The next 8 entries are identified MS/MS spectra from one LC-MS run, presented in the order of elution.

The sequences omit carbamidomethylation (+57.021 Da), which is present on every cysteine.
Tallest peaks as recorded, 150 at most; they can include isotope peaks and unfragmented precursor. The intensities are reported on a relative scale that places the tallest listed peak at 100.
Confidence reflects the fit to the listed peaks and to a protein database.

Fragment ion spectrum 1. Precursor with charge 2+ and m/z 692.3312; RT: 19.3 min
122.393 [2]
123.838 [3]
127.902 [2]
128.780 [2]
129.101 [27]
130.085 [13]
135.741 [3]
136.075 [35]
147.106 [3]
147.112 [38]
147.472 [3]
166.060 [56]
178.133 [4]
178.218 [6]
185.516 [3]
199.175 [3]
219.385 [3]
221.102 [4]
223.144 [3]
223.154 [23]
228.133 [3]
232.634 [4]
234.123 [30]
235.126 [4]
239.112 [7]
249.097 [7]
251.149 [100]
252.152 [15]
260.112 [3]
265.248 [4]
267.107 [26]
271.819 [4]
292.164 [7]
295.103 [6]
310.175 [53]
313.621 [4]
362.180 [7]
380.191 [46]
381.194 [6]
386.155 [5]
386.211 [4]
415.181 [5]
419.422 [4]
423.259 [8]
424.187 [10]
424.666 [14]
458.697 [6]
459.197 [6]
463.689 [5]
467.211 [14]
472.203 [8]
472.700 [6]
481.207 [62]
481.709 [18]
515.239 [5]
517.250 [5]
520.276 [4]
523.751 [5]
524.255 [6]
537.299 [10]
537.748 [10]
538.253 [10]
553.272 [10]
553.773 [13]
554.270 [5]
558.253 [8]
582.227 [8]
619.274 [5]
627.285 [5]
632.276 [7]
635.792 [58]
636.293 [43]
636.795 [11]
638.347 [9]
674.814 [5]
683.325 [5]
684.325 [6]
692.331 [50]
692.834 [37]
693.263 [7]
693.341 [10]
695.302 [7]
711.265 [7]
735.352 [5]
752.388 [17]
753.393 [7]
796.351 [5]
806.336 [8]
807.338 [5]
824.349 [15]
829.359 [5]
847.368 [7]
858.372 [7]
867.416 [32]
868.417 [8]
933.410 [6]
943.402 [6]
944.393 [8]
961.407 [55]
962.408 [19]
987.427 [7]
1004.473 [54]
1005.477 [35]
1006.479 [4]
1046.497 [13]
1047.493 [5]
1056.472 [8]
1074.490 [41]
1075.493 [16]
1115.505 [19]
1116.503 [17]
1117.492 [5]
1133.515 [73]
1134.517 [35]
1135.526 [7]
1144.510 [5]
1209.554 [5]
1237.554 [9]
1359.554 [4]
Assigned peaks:
251.149	b2
1133.515	y9
481.207	b8^2
635.792	y10^2
961.407	b8
1004.473	y8
310.175	y2
692.331	parent^2
380.191	b3
636.293	y10^2 iso1
1074.490	b9
147.112	y1
692.834	parent^2 iso1
136.075	imm(Y)
1134.517	y9 iso1
1005.477	y8 iso1
867.416	y7
129.101	y1-18
267.107	int HE
223.154	a2
962.408	b8 iso1
1115.505	y9-18
481.709	b8^2 iso1
752.388	y6
1116.503	y9-18 iso1
1075.493	b9 iso1
252.152	b2 iso1
1046.497	a9
130.085	y1-17
636.795	y10^2 iso2
538.253	b9^2 iso1
537.748	b9^2
537.299	y4
424.187	b7^2
693.341	parent^2 iso2
638.347	y5
1237.554	b10
472.203	b8-18^2
1056.472	b9-18
558.253	y9-18^2
423.259	y3
868.417	y7 iso1
249.097	int HE-18
239.112	int HE-28
362.180	b3-18
292.164	y2-18
753.393	y6 iso1
847.368	b7
632.276	b5
1135.526	y9 iso2
943.402	b8-18
472.700	b8-18^2 iso1
933.410	a8
381.194	b3 iso1
683.325	parent-18^2
415.181	b7-18^2
829.359	b7-18
1209.554	a10
517.250	b4
619.274	b10^2
1047.493	a9 iso1
1006.479	y8 iso2
520.276	y4-17
228.133	int NL
First choice: IHEHDNTNLYK 0.99
Precursor mass error: -7.2 ppm
Explained intensity: 78%
Backbone bonds with an ion: 10 of 10
Observed mass: 1382.648 Da

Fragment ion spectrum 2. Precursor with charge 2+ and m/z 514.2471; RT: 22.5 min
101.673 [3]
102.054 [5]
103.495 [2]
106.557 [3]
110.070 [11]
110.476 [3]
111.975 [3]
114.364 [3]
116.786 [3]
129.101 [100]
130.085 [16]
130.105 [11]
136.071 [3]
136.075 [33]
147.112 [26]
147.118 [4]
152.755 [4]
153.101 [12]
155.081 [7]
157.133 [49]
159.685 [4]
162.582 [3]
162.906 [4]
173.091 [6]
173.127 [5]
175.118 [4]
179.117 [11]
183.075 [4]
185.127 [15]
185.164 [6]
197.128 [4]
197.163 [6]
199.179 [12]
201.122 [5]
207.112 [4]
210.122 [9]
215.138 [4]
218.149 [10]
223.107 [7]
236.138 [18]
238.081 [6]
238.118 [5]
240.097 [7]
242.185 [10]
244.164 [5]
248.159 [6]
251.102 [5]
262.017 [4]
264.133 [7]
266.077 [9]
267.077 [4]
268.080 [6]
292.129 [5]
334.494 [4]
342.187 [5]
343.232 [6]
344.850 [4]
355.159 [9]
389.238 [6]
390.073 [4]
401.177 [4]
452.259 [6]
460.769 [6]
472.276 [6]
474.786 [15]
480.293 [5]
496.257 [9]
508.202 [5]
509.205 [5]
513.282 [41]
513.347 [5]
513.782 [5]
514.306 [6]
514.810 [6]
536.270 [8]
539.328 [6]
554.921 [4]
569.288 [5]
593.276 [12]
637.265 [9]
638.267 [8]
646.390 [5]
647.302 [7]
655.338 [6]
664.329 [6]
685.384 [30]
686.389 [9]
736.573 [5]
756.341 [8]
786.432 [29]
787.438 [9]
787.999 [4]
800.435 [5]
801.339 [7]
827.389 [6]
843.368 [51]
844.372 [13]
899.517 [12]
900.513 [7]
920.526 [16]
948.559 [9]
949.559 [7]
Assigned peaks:
129.101	y1-18
843.368	y7
157.133	a2
136.075	imm(Y)
147.112	y1
130.085	y1-17
185.127	b2
844.372	y7 iso1
593.276	y5
130.105	y1-18 iso1
536.270	b5
756.341	y6
248.159	y2
244.164	a3
102.054	imm(E)
First choice: AISYTDETK 0.99
Precursor mass error: -7.1 ppm
Explained intensity: 36%
Backbone bonds with an ion: 6 of 8
Observed mass: 1026.480 Da
Likely co-fragmented peptide: KLTPEQLAK/2 at m/z 514.31, with y2 218.149, b2 242.185, b3 343.232, y6 685.384, y7 786.432, y8 899.517

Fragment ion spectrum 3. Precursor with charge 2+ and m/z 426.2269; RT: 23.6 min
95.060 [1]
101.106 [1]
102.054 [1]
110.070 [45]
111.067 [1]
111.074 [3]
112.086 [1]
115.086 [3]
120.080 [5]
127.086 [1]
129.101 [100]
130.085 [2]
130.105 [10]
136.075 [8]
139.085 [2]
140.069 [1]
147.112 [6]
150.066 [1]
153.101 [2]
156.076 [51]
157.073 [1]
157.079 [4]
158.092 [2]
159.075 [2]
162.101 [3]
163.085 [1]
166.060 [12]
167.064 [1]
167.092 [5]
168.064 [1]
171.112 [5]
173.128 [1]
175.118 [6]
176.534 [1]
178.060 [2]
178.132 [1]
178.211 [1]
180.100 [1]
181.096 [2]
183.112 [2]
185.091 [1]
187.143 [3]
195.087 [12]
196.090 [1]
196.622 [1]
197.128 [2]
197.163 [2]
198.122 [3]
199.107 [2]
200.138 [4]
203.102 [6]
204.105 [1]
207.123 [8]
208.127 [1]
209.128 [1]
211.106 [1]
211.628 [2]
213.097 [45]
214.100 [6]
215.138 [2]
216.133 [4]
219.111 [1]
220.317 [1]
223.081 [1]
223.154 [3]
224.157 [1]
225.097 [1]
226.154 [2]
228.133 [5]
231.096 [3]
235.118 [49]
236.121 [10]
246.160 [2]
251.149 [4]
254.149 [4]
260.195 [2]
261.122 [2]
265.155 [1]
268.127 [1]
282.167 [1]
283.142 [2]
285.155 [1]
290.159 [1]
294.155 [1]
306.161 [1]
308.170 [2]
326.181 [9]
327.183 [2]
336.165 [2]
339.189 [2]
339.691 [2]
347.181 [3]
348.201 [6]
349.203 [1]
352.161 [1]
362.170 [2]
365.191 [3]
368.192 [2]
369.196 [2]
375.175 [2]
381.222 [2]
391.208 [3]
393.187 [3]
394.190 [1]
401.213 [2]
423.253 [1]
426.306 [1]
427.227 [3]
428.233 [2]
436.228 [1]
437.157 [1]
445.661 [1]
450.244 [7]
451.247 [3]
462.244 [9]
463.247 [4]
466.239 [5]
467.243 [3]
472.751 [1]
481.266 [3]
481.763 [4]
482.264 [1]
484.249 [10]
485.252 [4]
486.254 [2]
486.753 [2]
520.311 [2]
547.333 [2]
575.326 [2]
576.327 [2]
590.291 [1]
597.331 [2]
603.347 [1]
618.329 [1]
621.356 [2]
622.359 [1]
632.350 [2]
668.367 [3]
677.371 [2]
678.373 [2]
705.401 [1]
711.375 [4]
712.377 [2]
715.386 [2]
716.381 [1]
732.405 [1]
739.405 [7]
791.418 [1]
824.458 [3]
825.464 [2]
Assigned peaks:
129.101	y1-18
130.105	y1-18 iso1
136.075	imm(Y)
203.102	a2
147.112	y1
231.096	b2
260.195	y2
130.085	y1-17
520.311	y4
621.356	y5
204.105	a2 iso1
423.253	y3
603.347	y5-18
622.359	y5 iso1
102.054	imm(E)
101.106	imm(K)
First choice: TETPYIK 0.90
Precursor mass error: -5.1 ppm
Explained intensity: 22%
Backbone bonds with an ion: 5 of 6
Observed mass: 850.439 Da

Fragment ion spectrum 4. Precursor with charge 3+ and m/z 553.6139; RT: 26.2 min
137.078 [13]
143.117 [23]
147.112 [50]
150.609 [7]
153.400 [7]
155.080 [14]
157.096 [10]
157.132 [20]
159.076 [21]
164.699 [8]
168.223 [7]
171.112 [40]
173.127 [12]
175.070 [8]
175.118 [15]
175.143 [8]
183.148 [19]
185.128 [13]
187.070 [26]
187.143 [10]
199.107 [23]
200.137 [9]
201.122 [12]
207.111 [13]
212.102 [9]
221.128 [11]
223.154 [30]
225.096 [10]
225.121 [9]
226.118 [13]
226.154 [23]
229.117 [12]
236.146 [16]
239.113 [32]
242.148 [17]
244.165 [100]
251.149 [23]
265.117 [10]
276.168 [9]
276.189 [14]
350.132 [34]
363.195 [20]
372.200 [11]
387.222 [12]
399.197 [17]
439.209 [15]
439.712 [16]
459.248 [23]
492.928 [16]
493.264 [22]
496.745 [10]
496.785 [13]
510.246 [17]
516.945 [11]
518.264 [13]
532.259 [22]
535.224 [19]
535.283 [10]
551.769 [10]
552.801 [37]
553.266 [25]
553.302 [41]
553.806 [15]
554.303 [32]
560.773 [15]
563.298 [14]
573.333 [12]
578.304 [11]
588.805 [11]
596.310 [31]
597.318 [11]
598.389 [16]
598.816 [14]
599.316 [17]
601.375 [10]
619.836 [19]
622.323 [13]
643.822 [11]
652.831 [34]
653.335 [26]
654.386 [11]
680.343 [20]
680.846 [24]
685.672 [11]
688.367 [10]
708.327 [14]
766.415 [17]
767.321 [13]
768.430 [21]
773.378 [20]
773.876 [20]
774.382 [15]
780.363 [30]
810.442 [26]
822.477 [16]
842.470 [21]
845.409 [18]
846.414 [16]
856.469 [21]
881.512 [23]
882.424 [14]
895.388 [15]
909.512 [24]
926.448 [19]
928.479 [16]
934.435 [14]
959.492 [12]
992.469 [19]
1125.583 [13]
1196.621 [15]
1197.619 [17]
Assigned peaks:
147.112	y1
171.112	b2
680.846	y11^2 iso1
143.117	a2
881.512	y7
768.430	y6
773.378	y13^2
680.343	y11^2
773.876	y13^2 iso1
599.316	y10^2 iso1
510.246	b9^2
399.197	y3
1197.619	y10 iso1
1196.621	y10
774.382	y13^2 iso2
563.298	y9^2
598.816	y10^2
1125.583	y9
496.785	y8-18^2
622.323	y5-18
First choice: LGEYADEIKQIHDK 0.99
Precursor mass error: -6.8 ppm
Explained intensity: 20%
Backbone bonds with an ion: 10 of 13
Observed mass: 1657.820 Da

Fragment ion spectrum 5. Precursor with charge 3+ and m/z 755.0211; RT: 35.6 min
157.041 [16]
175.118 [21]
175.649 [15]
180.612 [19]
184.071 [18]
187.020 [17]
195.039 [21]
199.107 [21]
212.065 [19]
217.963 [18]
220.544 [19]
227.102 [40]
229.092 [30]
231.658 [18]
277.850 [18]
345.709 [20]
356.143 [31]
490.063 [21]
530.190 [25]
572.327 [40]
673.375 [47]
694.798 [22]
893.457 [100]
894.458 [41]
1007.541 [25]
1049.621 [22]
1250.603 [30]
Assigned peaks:
893.457	y7
673.375	y5
894.458	y7 iso1
227.102	int PE
572.327	y4
356.143	int PEE
229.092	b2
1250.603	y10
199.107	int PE-28
175.118	y1
212.065	b2-17
First choice: NNPEELTSQDELGYTFLHR 0.90
Precursor mass error: -6.1 ppm
Explained intensity: 57%
Backbone bonds with an ion: 6 of 18
Observed mass: 2262.041 Da

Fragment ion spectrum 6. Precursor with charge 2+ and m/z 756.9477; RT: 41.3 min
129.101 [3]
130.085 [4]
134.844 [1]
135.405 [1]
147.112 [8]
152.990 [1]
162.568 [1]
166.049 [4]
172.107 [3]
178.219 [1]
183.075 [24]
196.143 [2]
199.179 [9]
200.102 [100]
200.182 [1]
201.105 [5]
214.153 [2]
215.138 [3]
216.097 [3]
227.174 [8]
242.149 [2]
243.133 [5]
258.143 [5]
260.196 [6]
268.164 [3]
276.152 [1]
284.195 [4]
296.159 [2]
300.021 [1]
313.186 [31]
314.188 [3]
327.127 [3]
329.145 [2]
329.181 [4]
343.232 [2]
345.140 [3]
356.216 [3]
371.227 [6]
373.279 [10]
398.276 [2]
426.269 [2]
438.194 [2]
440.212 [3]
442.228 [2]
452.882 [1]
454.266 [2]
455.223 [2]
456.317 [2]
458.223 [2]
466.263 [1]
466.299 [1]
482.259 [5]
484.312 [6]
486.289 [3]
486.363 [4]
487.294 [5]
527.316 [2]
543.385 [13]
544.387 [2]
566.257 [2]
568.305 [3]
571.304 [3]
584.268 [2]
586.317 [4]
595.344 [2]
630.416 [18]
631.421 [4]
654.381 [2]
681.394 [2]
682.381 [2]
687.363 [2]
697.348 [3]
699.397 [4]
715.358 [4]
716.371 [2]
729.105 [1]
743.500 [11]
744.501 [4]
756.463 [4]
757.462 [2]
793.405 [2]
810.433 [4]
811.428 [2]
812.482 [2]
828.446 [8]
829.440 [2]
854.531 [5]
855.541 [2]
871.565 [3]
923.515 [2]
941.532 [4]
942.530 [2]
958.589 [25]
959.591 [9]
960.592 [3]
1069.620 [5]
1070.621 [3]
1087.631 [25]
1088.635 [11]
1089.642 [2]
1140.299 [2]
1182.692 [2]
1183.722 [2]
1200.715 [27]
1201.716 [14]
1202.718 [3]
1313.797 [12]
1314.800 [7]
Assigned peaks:
200.102	b2
313.186	b3
1200.715	y11
958.589	y9
1087.631	y10
183.075	b2-17
630.416	y6
1201.716	y11 iso1
543.385	y5
1313.797	y12
1088.635	y10 iso1
743.500	y7
373.279	y3
959.591	y9 iso1
199.179	int IL-28
227.174	int IL
147.112	y1
1314.800	y12 iso1
371.227	int LSGL
260.196	y2
201.105	b2 iso1
258.143	int LSG
1069.620	y10-18
243.133	int LE
854.531	y8-17
744.501	y7 iso1
284.195	int GLL
329.181	int SQL
130.085	y1-17
631.421	y6 iso1
486.363	y4
172.107	a2
216.097	int SQ
871.565	y8
314.188	b3 iso1
1202.718	y11 iso2
356.216	int ILE
960.592	y9 iso2
345.140	int ESQ
129.101	y1-18
215.138	int LE-28
1070.621	y10-18 iso1
327.127	int ESQ-18
426.269	b4
214.153	int QI-28
1089.642	y10 iso2
458.223	int LESQ
855.541	y8-17 iso1
242.149	int QI
544.387	y5 iso1
296.159	b3-17
398.276	a4
200.182	int IL-28 iso1
First choice: AQILESQLSGLLLK 0.99
Precursor mass error: -7.6 ppm
Explained intensity: 78%
Backbone bonds with an ion: 12 of 13
Observed mass: 1511.881 Da

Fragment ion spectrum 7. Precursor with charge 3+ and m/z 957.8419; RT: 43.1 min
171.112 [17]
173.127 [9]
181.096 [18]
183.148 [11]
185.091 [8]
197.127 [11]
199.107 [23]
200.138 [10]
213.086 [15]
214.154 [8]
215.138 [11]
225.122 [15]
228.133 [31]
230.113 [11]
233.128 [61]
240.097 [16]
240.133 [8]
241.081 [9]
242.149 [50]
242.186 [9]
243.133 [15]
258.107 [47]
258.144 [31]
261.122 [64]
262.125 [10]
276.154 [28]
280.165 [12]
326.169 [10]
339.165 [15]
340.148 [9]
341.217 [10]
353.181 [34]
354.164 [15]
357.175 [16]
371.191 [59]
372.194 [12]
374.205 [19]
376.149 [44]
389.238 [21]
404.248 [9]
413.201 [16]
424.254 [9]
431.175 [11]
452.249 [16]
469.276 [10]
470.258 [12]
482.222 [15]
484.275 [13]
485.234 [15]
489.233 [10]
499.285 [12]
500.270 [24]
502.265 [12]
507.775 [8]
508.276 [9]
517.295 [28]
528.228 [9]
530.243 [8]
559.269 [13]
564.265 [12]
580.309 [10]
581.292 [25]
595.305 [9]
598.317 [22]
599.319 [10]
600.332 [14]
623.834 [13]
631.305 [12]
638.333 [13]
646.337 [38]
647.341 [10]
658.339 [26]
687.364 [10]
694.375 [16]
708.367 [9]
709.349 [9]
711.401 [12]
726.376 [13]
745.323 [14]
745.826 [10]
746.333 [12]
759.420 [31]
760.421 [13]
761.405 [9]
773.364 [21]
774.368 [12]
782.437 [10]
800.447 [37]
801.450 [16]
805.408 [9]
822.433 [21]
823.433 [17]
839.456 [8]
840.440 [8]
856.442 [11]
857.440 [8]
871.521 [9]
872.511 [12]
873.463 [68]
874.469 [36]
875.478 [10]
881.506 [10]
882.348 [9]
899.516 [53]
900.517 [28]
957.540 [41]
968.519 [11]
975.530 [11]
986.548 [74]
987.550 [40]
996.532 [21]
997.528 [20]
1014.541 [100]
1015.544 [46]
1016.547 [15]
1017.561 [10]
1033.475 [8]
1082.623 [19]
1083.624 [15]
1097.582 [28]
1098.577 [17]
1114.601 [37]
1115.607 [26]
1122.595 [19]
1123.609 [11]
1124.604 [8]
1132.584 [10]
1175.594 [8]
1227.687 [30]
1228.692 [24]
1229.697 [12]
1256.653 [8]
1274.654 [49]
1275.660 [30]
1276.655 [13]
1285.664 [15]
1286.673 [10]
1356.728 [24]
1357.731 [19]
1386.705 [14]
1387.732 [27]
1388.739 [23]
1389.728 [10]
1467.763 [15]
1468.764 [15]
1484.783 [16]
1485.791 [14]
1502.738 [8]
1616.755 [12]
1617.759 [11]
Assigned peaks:
1014.541	b9
986.548	y8
873.463	y7
261.122	int PY
233.128	int PY-28
371.191	int IQE
899.516	b8
242.149	int IQ
1274.654	b11
258.107	int QE
1015.544	b9 iso1
376.149	int DPY
987.550	y8 iso1
646.337	y5
1114.601	y9
800.447	b7
874.469	y7 iso1
353.181	int IQE-18
228.133	int LN
258.144	y2-18
759.420	y6
1275.660	b11 iso1
1227.687	y10
900.517	b8 iso1
1097.582	y9-17
517.295	y4
276.154	y2
1387.732	b12
1115.607	y9 iso1
500.270	y4-17
1228.692	y10 iso1
1356.728	y11
1388.739	b12 iso1
389.238	y3
996.532	b9-18
997.528	b9-18 iso1
1357.731	y11 iso1
374.205	int PYI
1098.577	y9-17 iso1
357.175	int NLE
1484.783	y12
694.375	b12^2
240.097	int QE-18
801.450	b7 iso1
1016.547	b9 iso2
213.086	int DP
243.133	int EL
225.122	int EL-18
339.165	int NLE-18
1467.763	y12-17
1468.764	y12-17 iso1
485.234	int NLEQ
1485.791	y12 iso1
600.332	b5
760.421	y6 iso1
484.275	int IQEL
1276.655	b11 iso2
631.305	int PYIQE
372.194	int IQE iso1
1229.697	y10 iso2
502.265	int PYIQ
499.285	y4-18
470.258	int LNLE
230.113	int QE-28
215.138	int EL-28
856.442	y7-17
431.175	int DDSL
647.341	y5 iso1
687.364	b6
262.125	int PY iso1
489.233	int DPYI
875.478	y7 iso2
782.437	b7-18
469.276	int LQLN
200.138	int LN-28
341.217	int LNL
881.506	b8-18
871.521	a8
242.186	b2
508.276	b9^2 iso1
185.091	int DP-28
214.154	int IQ-28
1256.653	b11-18
507.775	b9^2
857.440	y7-17 iso1
First choice: KIKDDSLVDPYIQELQLNLEQIEK 0.99
Precursor mass error: -8.3 ppm
Explained intensity: 71%
Backbone bonds with an ion: 18 of 23
Observed mass: 2870.504 Da

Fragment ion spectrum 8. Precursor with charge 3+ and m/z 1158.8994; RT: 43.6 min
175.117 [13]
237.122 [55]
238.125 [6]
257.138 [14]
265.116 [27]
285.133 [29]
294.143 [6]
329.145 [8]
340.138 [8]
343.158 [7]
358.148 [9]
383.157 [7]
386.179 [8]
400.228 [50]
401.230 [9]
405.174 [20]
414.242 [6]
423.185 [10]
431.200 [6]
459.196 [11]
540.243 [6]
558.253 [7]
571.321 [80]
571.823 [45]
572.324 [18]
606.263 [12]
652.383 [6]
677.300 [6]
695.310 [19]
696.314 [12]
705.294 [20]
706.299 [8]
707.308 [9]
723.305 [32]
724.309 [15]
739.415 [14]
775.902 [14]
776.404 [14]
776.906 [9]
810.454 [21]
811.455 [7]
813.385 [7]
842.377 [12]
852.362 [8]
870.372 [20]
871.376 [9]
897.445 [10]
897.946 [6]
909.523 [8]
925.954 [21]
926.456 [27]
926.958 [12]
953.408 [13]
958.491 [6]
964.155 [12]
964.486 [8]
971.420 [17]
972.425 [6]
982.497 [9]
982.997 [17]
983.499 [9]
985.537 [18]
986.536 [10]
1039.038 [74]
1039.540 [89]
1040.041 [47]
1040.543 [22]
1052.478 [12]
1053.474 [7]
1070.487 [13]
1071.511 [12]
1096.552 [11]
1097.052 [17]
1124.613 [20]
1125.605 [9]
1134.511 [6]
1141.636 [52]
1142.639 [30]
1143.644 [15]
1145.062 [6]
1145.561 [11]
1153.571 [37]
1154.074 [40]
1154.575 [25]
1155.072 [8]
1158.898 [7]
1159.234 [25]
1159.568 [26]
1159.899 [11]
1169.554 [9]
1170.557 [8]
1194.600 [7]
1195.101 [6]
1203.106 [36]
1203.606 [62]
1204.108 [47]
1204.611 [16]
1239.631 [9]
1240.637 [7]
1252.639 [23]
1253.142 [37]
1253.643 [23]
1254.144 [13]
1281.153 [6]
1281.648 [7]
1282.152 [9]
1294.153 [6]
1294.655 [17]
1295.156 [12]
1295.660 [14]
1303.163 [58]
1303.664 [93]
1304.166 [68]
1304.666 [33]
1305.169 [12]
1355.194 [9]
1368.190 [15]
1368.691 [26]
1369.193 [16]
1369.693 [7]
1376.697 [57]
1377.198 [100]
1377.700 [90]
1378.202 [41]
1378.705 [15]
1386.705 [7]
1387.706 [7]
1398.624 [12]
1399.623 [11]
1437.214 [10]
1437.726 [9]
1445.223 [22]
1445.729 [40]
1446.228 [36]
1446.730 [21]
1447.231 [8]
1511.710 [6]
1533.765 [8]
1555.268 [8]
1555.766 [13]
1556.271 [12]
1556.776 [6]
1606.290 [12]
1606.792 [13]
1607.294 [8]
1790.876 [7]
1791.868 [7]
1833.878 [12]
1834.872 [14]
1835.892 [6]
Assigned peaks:
1377.198	y26^2 iso1
1303.664	y25^2 iso1
1377.700	y26^2 iso2
1039.540	y20^2 iso1
571.321	y11^2
1039.038	y20^2
1304.166	y25^2 iso2
1203.606	y23^2 iso1
1303.163	y25^2
1376.697	y26^2
237.122	a2
1141.636	y11
400.228	y4
1040.041	y20^2 iso2
1204.108	y23^2 iso2
571.823	y11^2 iso1
1378.202	y26^2 iso3
1445.729	y27^2 iso1
1154.074	y22^2 iso1
1153.571	y22^2
1253.142	y24^2 iso1
1446.228	y27^2 iso2
1203.106	y23^2
1304.666	y25^2 iso3
723.305	b6
1142.639	y11 iso1
285.133	int HF
926.456	y18^2 iso1
265.116	b2
1368.691	y26-17^2 iso1
1159.568	parent^3 iso2
1154.575	y22^2 iso2
1159.234	parent^3 iso1
1252.639	y24^2
1253.643	y24^2 iso2
1445.223	y27^2
1040.543	y20^2 iso3
925.954	y18^2
1446.730	y27^2 iso3
810.454	y8-17
870.372	b7
1124.613	y11-17
405.174	b4-18
705.294	b6-18
695.310	a6
572.324	y11^2 iso2
1294.655	y25-17^2
1097.052	y21^2 iso1
982.997	y19^2 iso1
971.420	b8
1369.193	y26-17^2 iso2
1204.611	y23^2 iso3
724.309	b6 iso1
1368.190	y26-17^2
1143.644	y11 iso2
257.138	int HF-28
1295.660	y25-17^2 iso2
775.902	y14^2
739.415	y7-17
1834.872	y18-17 iso1
776.404	y14^2 iso1
1070.487	b9
175.117	y1
953.408	b8-18
1555.766	y29^2 iso1
1254.144	y24^2 iso3
1556.271	y29^2 iso2
1295.156	y25-17^2 iso1
1833.878	y18-17
842.377	a7
696.314	a6 iso1
1398.624	b12
1052.478	b9-18
926.958	y18^2 iso2
459.196	int TGYH
1159.899	parent^3 iso3
1096.552	y21^2
1145.561	y22-17^2 iso1
1399.623	b12 iso1
897.445	y17^2
423.185	b4
982.497	y19^2
1169.554	b10
983.499	y19^2 iso2
871.376	b7 iso1
1239.631	y12-17
401.230	y4 iso1
776.906	y14^2 iso2
358.148	int GYH
329.145	int VND
386.179	int HFT
1155.072	y22^2 iso3
706.299	b6-18 iso1
852.362	b7-18
1170.557	b10 iso1
909.523	y9-17
1533.765	y14-17
1555.268	y29^2
1369.693	y26-17^2 iso3
1194.600	y23-17^2
1387.706	y13-17 iso1
1158.898	parent^3
343.158	int NDL
1386.705	y13-17
811.455	y8-17 iso1
1240.637	y12-17 iso1
1053.474	b9-18 iso1
1195.101	y23-17^2 iso1
1145.062	y22-17^2
414.242	y8^2
897.946	y17^2 iso1
1556.776	y29^2 iso3
972.425	b8 iso1
1511.710	b13
1294.153	y25-18^2
652.383	y6-17
238.125	a2 iso1
First choice: TYTGYHFTVVNDLLGGGEFFDNTVASLRPAGR 0.99
Precursor mass error: -6.9 ppm
Explained intensity: 90%
Backbone bonds with an ion: 19 of 31
Observed mass: 3473.676 Da

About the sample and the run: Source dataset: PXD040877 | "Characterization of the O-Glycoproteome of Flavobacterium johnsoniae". organism=Flavobacterium johnsoniae UW101. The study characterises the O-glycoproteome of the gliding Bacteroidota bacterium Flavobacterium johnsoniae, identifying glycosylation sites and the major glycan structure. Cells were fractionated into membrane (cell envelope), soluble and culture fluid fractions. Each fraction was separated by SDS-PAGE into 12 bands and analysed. Recorded for this sample: strain: UW101; material: soluble fraction; extract: SDS-PAGE gel bands, trypsin digest. The peptides come from proteins digested with trypsin. The instrument in this experiment was Orbitrap Fusion Lumos.